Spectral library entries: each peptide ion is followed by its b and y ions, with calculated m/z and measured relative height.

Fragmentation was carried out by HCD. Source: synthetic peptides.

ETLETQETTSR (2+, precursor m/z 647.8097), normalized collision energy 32
175.119:65(y1) 231.098:223(b2) 344.182:110(b3) 361.177:9(y6++) 363.199:142(y3) 411.701:35(y7++)
464.246:340(y4) 473.224:36(b4) 476.223:5(y8++) 532.765:14(y9++) 574.272:19(b5) 583.288:4(y10++)
593.289:442(y5) 702.330:6(b6) 721.348:448(y6) 822.395:999(y7) 831.373:2(b7) 951.438:569(y8)
1064.522:265(y9) 1165.570:13(y10)

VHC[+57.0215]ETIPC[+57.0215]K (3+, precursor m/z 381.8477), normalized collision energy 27
147.113:66(y1) 202.602:138(y3++) 237.135:161(b2) 307.143:265(y2) 314.131:81(b5++) 397.165:76(b3)
404.196:999(y3) 517.280:37(y4) 526.208:112(b4) 627.255:330(b5)

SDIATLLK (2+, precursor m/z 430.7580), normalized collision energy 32
147.113:277(y1) 203.066:541(b2) 260.197:480(y2) 316.150:103(b3) 329.729:23(y6++) 373.281:190(y3)
387.187:14(b4) 474.329:389(y4) 488.235:9(b5) 545.366:999(y5) 601.319:5(b6) 658.450:551(y6)
773.477:120(y7)

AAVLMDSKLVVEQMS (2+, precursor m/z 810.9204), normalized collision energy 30
106.050:82(y1) 143.081:134(b2) 237.090:471(y2) 242.150:999(b3) 355.234:398(b4) 365.149:168(y3)
408.718:26(b8++) 465.260:27(b9++) 486.274:161(b5) 494.192:66(y4) 514.794:60(b10++) 564.328:49(b11++)
593.260:59(y5) 601.301:131(b6) 628.850:41(b12++) 688.333:119(b7) 692.328:72(y6) 758.399:78(b14++)
816.428:124(b8) 929.512:313(b9) 933.507:31(y8) 1020.539:73(y9) 1028.581:539(b10) 1127.649:280(b11)
1135.566:100(y10) 1256.692:149(b12) 1266.607:119(y11) 1379.691:61(y12)

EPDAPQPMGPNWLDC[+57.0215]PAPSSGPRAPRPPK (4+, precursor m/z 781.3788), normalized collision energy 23
147.113:33(y1) 171.113:14(y3++) 227.103:16(b2) 244.166:39(y2) 249.163:30(y4++) 413.167:27(b4)
472.269:65(y14+++) 497.319:129(y4) 525.612:90(y15+++) 601.649:32(y17+++) 623.854:144(y12++) 638.278:220(b6)
659.373:61(y13++) 707.899:999(y14++) 734.041:84(y20+++) 753.048:57(y21+++) 787.915:513(y15++) 829.079:194(y23+++)
845.428:847(y16++) 866.371:92(b8) 901.970:244(y17++) 923.393:69(b9) 995.010:42(y18++) 1134.488:114(b11)
1320.568:60(b12)

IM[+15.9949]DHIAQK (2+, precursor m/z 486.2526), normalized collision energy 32
147.113:619(y1) 261.127:229(b2) 275.171:145(y2) 298.679:71(y5++) 346.208:534(y3) 349.171:78(b6++)
356.193:97(y6++) 376.154:120(b3) 413.200:66(b7++) 429.711:995(y7++) 459.293:303(y4) 513.213:452(b4)
596.352:406(y5) 697.334:447(b6) 711.378:999(y6) 825.392:267(b7) 858.414:561(y7)

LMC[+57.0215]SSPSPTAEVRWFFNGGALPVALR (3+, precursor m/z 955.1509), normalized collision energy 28
175.119:46(y1) 245.132:93(b2) 405.162:112(b3) 555.361:79(y5) 802.446:67(y14++) 851.981:73(y15++)
916.502:61(y16++) 967.568:70(y10) 1051.071:220(y19++) 1094.587:75(y20++) 1143.113:999(y21++) 1186.629:230(y22++)
1230.145:195(y23++) 1310.161:222(y24++)

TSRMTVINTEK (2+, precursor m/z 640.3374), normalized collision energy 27
147.113:788(y1) 276.155:312(y2) 345.188:160(b3) 377.203:423(y3) 491.246:459(y4) 502.763:168(b9++)
577.276:130(b5) 604.330:151(y5) 676.345:494(b6) 789.429:840(b7) 903.472:696(b8) 935.487:238(y8)
1004.519:475(b9) 1133.562:999(b10)